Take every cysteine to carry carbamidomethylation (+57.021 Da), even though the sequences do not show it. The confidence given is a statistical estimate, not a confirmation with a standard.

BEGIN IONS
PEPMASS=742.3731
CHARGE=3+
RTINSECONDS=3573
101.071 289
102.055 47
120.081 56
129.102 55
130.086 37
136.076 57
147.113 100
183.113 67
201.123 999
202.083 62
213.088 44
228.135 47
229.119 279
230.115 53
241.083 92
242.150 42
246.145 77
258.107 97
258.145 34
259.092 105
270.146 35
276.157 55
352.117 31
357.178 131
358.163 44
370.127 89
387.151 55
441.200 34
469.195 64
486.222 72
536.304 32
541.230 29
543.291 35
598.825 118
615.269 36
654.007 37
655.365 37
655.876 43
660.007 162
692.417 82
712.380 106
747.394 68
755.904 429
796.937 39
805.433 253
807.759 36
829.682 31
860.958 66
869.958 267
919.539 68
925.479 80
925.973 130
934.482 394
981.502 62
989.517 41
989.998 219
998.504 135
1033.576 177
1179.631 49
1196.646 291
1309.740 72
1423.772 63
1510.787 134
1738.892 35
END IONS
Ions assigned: a2 201.123; y12²⁺ 755.904; y15²⁺ 934.482; y9 1196.646; imm(Q) 101.071; b2 229.119; y14²⁺ 869.958; y13²⁺ 805.433; y16-NH3²⁺ 989.998; y8 1033.576; y16²⁺ 998.504; y12 1510.787; b3 357.178; y15-NH3²⁺ 925.973; y9²⁺ 598.825; y11²⁺ 712.380; internal-EE 259.092; y1 147.113; internal-QE 258.107; internal-EE-H2O 241.083; y5 692.417; y15-H2O²⁺ 925.479; b4 486.222; y10 1309.740; y12-NH3²⁺ 747.394; y7 919.539; y14-H2O²⁺ 860.958; b4-NH3 469.195; y11 1423.772; internal-SN 202.083; imm(Y) 136.076; imm(F) 120.081; y2 276.157; internal-QEE 387.151; y1-H2O 129.102; internal-QE-CO 230.115; y9-NH3 1179.631; imm(E) 102.055; internal-NL 228.135; internal-EEV 358.163; internal-LQ 242.150; y16-H2O²⁺ 989.517; y13-NH3²⁺ 796.937; y1-NH3 130.086; y10²⁺ 655.365; b5 615.269; y14 1738.892; y2-H2O 258.145; y4 536.304
Interpretation: DLQEEVSNLYNNIRLFEK isolated at M+1 (highly likely)
Molecular formula: C98H154N26O33
Share of listed intensity explained: 89%
Source protein: E3 UFM1-protein ligase 1 (UFL1, O94874)
Position in protein: 539-556
Organism: Homo sapiens
Measured neutral mass: 2224.097 Da (M+1 peak)
Residues whose order the peaks leave open: D1-L2, N12-I13, L15-F16

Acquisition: The biological material was derived from Homo sapiens. Proteins were digested with trypsin. Ion dissociation was performed by HCD.